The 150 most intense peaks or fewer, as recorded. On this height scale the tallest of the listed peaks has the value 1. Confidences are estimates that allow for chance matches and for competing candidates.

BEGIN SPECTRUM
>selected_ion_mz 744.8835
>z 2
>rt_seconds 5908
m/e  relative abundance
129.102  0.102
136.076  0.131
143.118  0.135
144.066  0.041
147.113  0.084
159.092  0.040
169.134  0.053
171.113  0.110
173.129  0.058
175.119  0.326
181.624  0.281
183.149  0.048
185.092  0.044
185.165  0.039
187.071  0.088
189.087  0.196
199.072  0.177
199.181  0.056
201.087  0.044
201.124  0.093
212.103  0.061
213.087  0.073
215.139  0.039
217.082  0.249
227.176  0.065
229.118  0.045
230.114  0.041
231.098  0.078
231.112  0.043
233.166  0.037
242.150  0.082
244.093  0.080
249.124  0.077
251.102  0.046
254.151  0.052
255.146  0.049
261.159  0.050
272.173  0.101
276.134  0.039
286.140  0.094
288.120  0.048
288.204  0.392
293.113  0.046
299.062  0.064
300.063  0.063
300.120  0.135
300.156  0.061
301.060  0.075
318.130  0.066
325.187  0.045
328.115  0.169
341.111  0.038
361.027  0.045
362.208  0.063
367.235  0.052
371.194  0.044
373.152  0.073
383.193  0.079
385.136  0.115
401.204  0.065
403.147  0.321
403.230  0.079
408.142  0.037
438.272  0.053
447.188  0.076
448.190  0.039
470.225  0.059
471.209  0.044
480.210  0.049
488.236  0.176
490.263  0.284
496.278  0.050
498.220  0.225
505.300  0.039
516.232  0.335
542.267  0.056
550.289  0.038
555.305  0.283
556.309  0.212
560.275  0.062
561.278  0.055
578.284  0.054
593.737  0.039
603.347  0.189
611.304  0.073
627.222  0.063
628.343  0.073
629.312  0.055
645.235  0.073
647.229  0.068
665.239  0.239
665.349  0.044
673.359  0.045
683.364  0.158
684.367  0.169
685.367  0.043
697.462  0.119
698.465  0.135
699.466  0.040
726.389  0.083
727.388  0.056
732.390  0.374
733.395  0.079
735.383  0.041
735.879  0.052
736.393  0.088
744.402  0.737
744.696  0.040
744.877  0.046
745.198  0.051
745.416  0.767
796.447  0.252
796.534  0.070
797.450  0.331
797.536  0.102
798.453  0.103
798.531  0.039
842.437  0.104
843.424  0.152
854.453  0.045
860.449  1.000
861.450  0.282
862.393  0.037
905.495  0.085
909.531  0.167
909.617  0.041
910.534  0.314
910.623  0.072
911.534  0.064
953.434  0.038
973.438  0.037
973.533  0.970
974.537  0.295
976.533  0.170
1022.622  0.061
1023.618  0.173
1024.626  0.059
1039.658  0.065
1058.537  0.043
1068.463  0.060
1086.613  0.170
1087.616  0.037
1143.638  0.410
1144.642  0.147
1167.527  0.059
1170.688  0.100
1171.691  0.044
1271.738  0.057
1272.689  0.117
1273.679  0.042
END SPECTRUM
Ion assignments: 143.118 = internal-GL-28, 171.113 = internal-GL, 173.129 = internal-IS-28, 175.119 = y1, 187.071 = internal-EG, 189.087 = a2, 199.072 = b2-18, 199.181 = internal-LI-28, 201.124 = internal-IS, 213.087 = internal-TE-18, 217.082 = b2, 227.176 = internal-LI, 229.118 = internal-DL, 231.098 = internal-TE, 242.150 = internal-IQ, 288.120 = internal-TEG, 288.204 = y2, 300.156 = internal-EGL, 318.130 = a3, 328.115 = b3-18, 371.194 = internal-IQE, 385.136 = b4-18, 401.204 = internal-TEGL, 403.147 = b4, 403.230 = y3, 488.236 = a5, 490.263 = y4, 498.220 = b5-18, 516.232 = b5, 603.347 = y5, 611.304 = b6-18, 629.312 = b6, 732.390 = y6, 733.395 = y6 iso1, 735.879 = parent-18(2+), 744.877 = parent(2+), 842.437 = y7-18, 843.424 = y7-17, 860.449 = y7, 861.450 = y7 iso1, 973.533 = y8, 974.537 = y8 iso1, 1086.613 = y9, 1087.616 = y9 iso1, 1143.638 = y10, 1144.642 = y10 iso1, 1272.689 = y11
Proposed sequence: DTEGLIQEISDLR
How sure: confident, 99%
Mods: none | Chemical formula: C62H105N17O25 | Monoisotopic mass: 1487.7468 Da | Intensity explained: 48% | Cleavages seen: 11 of 12 | Neutral mass: 1487.752 Da | Residues the ladder does not order: D1-T2
Probable second peptide in the scan: SETFLLLQPWPR (2+, m/z 743.91): 272.173 = y2, 555.305 = y4, 578.284 = b5, 683.364 = y5, 796.447 = y6, 909.531 = y7, 1022.622 = y8

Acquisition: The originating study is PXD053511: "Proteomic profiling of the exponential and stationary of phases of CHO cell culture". The origin of the sample is Cricetulus griseus. Sample details: strain: CHO-K1GS (non-antibody producing); material: cell pellet; medium: CD FortiCHO with 4 mM L-glutamine; treatment: cycloheximide before harvest; dose: 100 µg/ml for 5 min; time: 96 h (exponential phase). The protein sample was treated with trypsin for digestion. Instrument: Orbitrap Eclipse, HCD.